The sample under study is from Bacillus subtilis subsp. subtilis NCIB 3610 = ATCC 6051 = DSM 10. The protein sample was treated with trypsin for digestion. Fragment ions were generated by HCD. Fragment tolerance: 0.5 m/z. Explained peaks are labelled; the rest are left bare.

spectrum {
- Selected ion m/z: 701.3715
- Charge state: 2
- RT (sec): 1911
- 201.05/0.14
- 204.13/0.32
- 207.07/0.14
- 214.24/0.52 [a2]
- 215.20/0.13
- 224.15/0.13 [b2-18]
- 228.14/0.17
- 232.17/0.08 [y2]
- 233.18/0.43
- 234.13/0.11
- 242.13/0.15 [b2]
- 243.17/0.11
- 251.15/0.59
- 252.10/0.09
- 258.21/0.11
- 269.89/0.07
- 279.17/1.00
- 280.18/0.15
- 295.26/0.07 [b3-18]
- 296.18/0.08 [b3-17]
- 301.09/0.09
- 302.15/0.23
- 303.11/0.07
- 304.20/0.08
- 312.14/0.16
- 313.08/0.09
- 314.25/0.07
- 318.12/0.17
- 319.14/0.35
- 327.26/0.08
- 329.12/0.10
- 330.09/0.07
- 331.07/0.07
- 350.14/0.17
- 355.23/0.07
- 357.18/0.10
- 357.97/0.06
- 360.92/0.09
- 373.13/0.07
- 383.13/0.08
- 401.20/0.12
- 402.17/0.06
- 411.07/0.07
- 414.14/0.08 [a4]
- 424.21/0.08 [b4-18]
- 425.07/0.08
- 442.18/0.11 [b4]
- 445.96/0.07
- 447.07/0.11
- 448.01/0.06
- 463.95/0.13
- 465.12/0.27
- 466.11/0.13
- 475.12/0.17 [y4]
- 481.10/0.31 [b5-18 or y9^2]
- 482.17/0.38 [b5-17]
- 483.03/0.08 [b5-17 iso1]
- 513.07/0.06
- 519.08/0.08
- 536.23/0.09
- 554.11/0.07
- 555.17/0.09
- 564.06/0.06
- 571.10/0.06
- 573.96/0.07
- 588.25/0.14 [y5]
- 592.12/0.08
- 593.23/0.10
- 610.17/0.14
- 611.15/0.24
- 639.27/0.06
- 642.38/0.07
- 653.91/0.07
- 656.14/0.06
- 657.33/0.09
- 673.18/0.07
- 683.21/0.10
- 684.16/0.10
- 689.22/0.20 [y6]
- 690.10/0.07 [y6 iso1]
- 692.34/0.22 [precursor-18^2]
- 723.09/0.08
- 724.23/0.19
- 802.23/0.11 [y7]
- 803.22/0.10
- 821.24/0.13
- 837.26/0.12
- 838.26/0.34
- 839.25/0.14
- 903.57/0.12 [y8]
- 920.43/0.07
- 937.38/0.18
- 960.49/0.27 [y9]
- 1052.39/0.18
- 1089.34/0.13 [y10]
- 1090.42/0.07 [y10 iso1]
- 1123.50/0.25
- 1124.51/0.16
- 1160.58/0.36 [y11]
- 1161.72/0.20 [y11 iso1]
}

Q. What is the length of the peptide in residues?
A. Peptide length = 13 residues.

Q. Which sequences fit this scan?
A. QIAEGTITINEGR
Match probability: 99%

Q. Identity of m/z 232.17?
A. m/z 232.17, ion y2, the last 2 residues (GR), charge 1+.

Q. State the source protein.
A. Urease subunit beta (ureB, P71035), residues 7 to 19.

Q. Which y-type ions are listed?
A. y2, y4, y5, y6, y7, y8, y9, y10 and y11.